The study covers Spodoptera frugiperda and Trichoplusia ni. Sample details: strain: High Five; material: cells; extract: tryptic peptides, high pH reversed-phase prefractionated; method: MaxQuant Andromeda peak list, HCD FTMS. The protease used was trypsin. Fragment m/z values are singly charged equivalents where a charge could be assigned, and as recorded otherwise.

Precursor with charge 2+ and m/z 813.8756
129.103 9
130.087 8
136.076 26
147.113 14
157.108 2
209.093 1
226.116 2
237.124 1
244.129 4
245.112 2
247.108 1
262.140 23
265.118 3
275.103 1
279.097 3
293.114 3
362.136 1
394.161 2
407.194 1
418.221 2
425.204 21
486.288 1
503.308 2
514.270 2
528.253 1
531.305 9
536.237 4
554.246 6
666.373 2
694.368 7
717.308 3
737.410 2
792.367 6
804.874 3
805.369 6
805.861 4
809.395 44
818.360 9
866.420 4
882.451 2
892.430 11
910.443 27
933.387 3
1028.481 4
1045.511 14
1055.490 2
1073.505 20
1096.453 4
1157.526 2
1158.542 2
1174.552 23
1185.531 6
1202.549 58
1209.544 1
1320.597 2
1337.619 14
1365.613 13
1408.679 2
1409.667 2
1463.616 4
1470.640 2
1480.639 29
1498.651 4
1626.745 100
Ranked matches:
- RNFIYDTYEYDK (confidence 0.99)
Calculated monoisotopic mass: 1625.7362 Da; Mass error: +0.3 ppm; Intensity explained: 94%; Backbone bonds with an ion: 10 of 11; Protein match: SID1 transmembrane family member 1-like isoform X1 (LOC113502501, A0A7E5WGR4); Residues whose order the peaks leave open: N2-F3
What each peak is: 129.103 -> y1-H2O; 130.087 -> y1-NH3; 136.076 -> imm Y; 147.113 -> y1; 237.124 -> int. TY-CO; 244.129 -> y2-H2O; 245.112 -> y2-NH3; 247.108 -> int. TY-H2O; 262.140 -> y2; 265.118 -> int. TY; 275.103 -> int. YE-H2O; 279.097 -> int. YD; 293.114 -> int. YE; 394.161 -> int. TYE; 407.194 -> y3-H2O; 418.221 -> b3; 425.204 -> y3; 503.308 -> a4; 528.253 -> b8-H2O(2+); 531.305 -> b4; 536.237 -> y4-H2O; 554.246 -> y4; 666.373 -> a5; 694.368 -> b5; 717.308 -> y5; 792.367 -> b6-NH3; 804.874 -> precursor-H2O(2+); 805.369 -> precursor-NH3(2+); 809.395 -> b6; 818.360 -> y6; 882.451 -> a7; 892.430 -> b7-H2O; 910.443 -> b7; 933.387 -> y7; 1045.511 -> a8; 1055.490 -> b8-H2O; 1073.505 -> b8; 1096.453 -> y8; 1174.552 -> a9; 1185.531 -> b9-NH3; 1202.549 -> b9; 1209.544 -> y9; 1337.619 -> a10; 1365.613 -> b10; 1463.616 -> b11-NH3; 1470.640 -> y11; 1480.639 -> b11; 1626.745 -> precursor